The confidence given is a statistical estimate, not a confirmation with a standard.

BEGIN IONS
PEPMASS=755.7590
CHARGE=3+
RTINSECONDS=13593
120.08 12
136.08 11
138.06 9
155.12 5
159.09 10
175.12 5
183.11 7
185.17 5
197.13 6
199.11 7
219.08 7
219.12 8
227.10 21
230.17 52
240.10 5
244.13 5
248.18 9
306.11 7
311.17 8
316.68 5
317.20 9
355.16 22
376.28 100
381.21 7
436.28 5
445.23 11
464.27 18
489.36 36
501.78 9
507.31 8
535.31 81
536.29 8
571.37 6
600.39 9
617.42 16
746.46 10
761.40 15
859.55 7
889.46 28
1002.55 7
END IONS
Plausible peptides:
1) [TMT6plex]-SFAPEQISAM[Oxidation]VLEQLK[TMT6plex] (prob. 99%)
Monoisotopic mass: 2264.2492 Da | Precursor error: +2.6 ppm | Explained intensity: 77% | Observed mass: 2264.255 Da
Labelled peaks:
376.28 y1
489.36 y2
617.42 y3
746.46 y4
859.55 y5
317.20 b1
464.27 b2
535.31 b3
761.40 b5
889.46 b6
1002.55 b7
600.39 y3-NH3
436.28 a2
507.31 a3
199.11 internal-PE-CO
219.08 internal-AM[Oxidation]
227.10 internal-PE
306.11 internal-SAM[Oxidation]
355.16 internal-PEQ
120.08 imm. F
230.17 cleaved tag

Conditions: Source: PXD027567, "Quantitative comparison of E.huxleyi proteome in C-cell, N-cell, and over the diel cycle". This one is from Emiliania huxleyi. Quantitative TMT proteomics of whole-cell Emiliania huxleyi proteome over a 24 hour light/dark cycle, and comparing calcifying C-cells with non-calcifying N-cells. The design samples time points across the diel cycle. The proteins had been digested by trypsin. The peptide ions were fragmented by HCD; the mass spectrometer was Q Exactive HF.